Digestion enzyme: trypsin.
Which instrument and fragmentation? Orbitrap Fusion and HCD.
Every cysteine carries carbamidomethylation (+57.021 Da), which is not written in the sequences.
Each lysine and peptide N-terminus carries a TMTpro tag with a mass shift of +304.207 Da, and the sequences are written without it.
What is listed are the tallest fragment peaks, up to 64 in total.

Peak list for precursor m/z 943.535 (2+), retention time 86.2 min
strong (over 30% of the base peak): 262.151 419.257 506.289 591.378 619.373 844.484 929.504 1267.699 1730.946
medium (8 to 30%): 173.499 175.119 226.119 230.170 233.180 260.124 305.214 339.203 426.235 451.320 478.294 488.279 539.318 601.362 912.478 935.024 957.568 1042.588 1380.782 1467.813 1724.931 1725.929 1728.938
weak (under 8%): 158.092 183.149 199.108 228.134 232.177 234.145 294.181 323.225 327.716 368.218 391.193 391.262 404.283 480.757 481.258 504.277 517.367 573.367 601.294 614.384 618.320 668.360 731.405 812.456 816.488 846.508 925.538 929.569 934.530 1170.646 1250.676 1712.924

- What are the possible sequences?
  NSLPQIPTLNLESR (firm, 99%)

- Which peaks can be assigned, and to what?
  {"y1": 175.119, "y2": 262.151, "y3": 391.193, "y4": 504.277, "y5": 618.320, "y6": 731.405, "y8": 929.504, "y9": 1042.588, "y10": 1170.646, "y11": 1267.699, "y12": 1380.782, "y13": 1467.813, "b1": 419.257, "b2": 506.289, "b3": 619.373, "b5": 844.484, "b6": 957.568, "y1-NH3": 158.092, "y5-NH3": 601.294, "y8-NH3": 912.478, "y11-NH3": 1250.676, "b2-H2O": 488.279, "b3-H2O": 601.362, "a1": 391.262, "a2": 478.294, "a3": 591.378, "a5": 816.488, "a6": 929.569, "precursor-H2O++": 934.530, "precursor-NH3++": 935.024, "int. PT": 199.108, "int. PQ": 226.119, "int. LN": 228.134, "int. LPQ": 339.203, "int. SLPQ": 426.235, "int. PTLNL": 539.318, "int. PTLNLE": 668.360, "intact tag": 305.214}

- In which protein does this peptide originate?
  Protein-tyrosine kinase 2-beta (Ptk2b, P70600), residues 374 to 387.